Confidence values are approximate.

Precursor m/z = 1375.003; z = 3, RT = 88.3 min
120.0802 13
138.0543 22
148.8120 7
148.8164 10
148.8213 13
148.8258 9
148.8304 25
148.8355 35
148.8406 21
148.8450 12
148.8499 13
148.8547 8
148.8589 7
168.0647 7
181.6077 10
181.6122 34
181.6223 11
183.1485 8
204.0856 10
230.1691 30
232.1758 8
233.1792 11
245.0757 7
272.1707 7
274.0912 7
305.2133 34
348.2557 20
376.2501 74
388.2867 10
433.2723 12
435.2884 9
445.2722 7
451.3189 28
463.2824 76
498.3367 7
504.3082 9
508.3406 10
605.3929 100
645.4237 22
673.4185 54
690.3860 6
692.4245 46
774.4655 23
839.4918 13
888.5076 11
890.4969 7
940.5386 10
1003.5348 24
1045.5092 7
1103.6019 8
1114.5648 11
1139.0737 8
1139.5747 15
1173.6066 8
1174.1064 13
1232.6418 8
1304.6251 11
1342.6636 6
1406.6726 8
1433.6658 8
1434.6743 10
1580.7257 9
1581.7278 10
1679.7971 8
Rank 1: [+304.2071]-ASPITNDGEDEFVPS[+79.9663]DGLDK[+304.2071]DEYTFSPGK[+304.2071]
Confidence: firm, 99%
Other contenders: none in contention
Modified residues: a TMTpro tag on the N-terminus, phosphorylation on S15, a TMTpro tag on K20 and a TMTpro tag on K29 | Elemental formula: C160[13C]21H276N35[15N]6O65P | Theoretical neutral mass: 4121.9816 Da | Explained intensity: 62% | Cleavages seen: 19 of 28 | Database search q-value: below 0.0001 | Protein: DNA topoisomerase 2-beta (TOP2B, Q02880) | Location: 1399-1427 | Measured neutral mass: 4121.987 Da
Labelled peaks: immonium F (120.0802), internal-ED (245.0757), tag ion (305.2133), a1 (348.2557), b1 (376.2501), a2 (435.2884), b2-H2O (445.2722), y1 (451.3189), b2 (463.2824), y2 (508.3406), y3 (605.3929), a4 (645.4237), b4 (673.4185), y4 (692.4245), b5 (774.4655), y5 (839.4918), b6 (888.5076), y10^2 (890.4969), y6 (940.5386), b7 (1003.5348), y7 (1103.6019), y16-H3PO4^2 (1173.6066), y16-H3PO4^2 M+1 (1174.1064), y8 (1232.6418), b10 (1304.6251), b11 (1433.6658), b11 M+1 (1434.6743), b12 (1580.7257), b12 M+1 (1581.7278), b13 (1679.7971)

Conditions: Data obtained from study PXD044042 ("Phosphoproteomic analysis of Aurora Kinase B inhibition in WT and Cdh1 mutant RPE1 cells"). The analysed material came from Homo sapiens. Conditions of this sample: strain: RPE1; material: cells; tmt mix: wild type and Cdh1 mutant, barasertib and untreated. Peptides were generated by digestion with trypsin. How were the spectra acquired? On Orbitrap Eclipse, using HCD.